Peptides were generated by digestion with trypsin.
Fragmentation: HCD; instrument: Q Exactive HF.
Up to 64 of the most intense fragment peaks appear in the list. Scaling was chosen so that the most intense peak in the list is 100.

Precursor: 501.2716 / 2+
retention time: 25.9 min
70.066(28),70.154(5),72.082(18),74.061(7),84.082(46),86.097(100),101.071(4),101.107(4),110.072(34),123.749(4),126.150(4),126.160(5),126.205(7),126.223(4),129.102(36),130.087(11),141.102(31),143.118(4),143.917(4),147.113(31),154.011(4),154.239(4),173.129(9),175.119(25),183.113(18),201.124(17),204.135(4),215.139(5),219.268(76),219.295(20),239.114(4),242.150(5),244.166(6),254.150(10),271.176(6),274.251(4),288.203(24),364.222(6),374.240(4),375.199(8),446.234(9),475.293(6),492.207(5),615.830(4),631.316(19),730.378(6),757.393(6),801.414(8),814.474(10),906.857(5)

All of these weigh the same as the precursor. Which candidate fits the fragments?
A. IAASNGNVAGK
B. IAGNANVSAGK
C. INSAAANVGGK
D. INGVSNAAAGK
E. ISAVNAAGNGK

Pick E, ISAVNAAGNGK. Counting the matched b and y ions gives 3 for A, 3 for B, 2 for C, 2 for D and 8 for E.

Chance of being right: 99%
Labelled peaks: 72.082 [imm. V]; 84.082 [imm. K-NH3]; 86.097 [imm. L/I]; 101.107 [imm. K]; 129.102 [y1-H2O]; 130.087 [y1-NH3]; 147.113 [y1]; 173.129 [a2]; 183.113 [b2-H2O]; 201.124 [b2]; 204.135 [y2]; 244.166 [a3]; 254.150 [b3-H2O]; 375.199 [y4]; 446.234 [y5]; 631.316 [y7]; 730.378 [y8]; 801.414 [y9]